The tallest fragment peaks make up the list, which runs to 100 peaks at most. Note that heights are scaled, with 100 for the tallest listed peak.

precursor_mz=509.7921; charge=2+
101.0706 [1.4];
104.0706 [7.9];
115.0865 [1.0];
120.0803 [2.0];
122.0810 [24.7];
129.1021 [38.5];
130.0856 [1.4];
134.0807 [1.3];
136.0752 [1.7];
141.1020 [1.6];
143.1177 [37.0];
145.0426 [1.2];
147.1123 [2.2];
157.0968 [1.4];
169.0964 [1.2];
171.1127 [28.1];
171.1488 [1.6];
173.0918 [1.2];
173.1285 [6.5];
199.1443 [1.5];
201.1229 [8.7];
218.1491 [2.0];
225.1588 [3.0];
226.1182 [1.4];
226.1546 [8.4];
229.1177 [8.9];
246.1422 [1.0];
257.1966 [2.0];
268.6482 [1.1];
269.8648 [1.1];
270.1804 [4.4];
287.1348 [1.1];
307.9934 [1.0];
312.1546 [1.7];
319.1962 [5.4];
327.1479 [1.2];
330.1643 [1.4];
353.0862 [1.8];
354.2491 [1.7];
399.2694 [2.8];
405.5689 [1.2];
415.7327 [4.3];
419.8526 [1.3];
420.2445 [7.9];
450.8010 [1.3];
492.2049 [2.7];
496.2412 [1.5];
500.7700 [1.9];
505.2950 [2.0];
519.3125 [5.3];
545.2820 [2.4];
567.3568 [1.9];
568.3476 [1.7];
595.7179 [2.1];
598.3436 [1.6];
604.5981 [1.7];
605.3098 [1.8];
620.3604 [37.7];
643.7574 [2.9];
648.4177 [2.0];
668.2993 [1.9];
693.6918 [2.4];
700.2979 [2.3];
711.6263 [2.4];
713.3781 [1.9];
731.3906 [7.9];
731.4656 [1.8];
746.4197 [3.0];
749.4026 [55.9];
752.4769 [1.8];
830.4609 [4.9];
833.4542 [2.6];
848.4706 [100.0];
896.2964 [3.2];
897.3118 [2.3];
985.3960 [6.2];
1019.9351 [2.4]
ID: AVVETVTTAK (prob. 0.99)
Molecular formula: C44H79N11O16
Error: -1.0 ppm
Intensity explained: 72%
Backbone bonds with an ion: 8 of 9
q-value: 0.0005
Observed mass: 1017.570 Da
Residues whose order the peaks leave open: A1-V2
Ions assigned: 147.1123 is y1+ | 218.1491 is y2+ | 319.1962 is y3+ | 420.2445 is y4+ | 519.3125 is y5+ | 620.3604 is y6+ | 749.4026 is y7+ | 848.4706 is y8+ | 171.1127 is b2+ | 270.1804 is b3+ | 129.1021 is y1-H2O+ | 130.0856 is y1-NH3+ | 201.1229 is y2-NH3+ | 731.3906 is y7-H2O+ | 830.4609 is y8-H2O+ | 415.7327 is y8-H2O++ | 143.1177 is a2+ | 171.1488 is int(VV-CO) | 173.0918 is int(TA) | 199.1443 is int(VV) | 229.1177 is int(VE) | 312.1546 is int(VET-H2O) | 330.1643 is int(VET)

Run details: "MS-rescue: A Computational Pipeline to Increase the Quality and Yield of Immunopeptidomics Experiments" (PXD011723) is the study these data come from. Derived from Homo sapiens. Digestion protocol: none (no protease). Acquisition was done on Orbitrap Fusion Lumos.